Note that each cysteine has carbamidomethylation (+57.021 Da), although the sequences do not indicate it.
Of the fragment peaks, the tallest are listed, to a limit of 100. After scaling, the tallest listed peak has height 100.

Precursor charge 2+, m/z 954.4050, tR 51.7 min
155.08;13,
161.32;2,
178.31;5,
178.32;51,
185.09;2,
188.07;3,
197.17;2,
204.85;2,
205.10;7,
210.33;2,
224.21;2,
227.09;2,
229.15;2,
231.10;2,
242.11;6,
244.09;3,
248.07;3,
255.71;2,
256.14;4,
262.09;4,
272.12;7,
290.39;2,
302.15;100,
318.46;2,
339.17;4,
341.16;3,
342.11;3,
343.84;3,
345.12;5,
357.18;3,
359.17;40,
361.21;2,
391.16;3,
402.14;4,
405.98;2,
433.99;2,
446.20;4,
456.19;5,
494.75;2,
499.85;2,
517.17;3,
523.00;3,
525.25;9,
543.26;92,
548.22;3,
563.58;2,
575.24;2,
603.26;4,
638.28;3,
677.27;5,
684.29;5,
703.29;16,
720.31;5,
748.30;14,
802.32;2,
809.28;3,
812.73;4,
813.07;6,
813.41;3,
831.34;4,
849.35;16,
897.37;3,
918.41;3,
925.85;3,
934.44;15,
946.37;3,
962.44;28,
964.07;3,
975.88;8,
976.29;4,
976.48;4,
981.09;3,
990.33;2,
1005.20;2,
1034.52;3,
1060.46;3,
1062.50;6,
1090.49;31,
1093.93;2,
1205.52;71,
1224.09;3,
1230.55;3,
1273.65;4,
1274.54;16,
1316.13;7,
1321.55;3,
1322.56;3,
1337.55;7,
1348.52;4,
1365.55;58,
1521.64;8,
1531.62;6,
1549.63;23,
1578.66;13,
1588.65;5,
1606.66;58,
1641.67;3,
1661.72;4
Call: SCSGREATLQDCPSGPW 0.99
Modified residues: only the fixed ones
Monoisotopic mass: 1906.7938 Da
Share of listed intensity explained: 74%
Backbone bonds with an ion: 13 of 16
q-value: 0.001
Organism: Homo sapiens
Observed mass: 1906.795 Da
Cleavage: one end was not made by the enzyme
Peak assignments:
mz,ion
155.08,int GP
185.09,int PS
205.10,y1
242.11,int PSG
244.09,int QD
248.07,b2
302.15,y2
339.17,int PSGP
341.16,y3-H2O
345.12,int CPS
357.18,int LQD
359.17,y3
402.14,int CPSG
446.20,y4
525.25,y5-H2O
543.26,y5
548.22,b5
603.26,b11^2+
677.27,b6
703.29,y6
720.31,a7
748.30,b7
831.34,b8-H2O
849.35,b8
934.44,a9
946.37,y8
962.44,b9
1062.50,a10
1090.49,b10
1205.52,b11
1337.55,a12
1348.52,b12-NH3
1365.55,b12
1521.64,a14
1531.62,b14-H2O
1549.63,b14
1578.66,a15
1588.65,b15-H2O
1606.66,b15

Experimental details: The material is from Homo sapiens. Sample details: method: Orbitrap Fusion Lumos, chymotrypsin digest, EThcD. Protease for the digest: chymotrypsin. Fragmentation technique: HCD.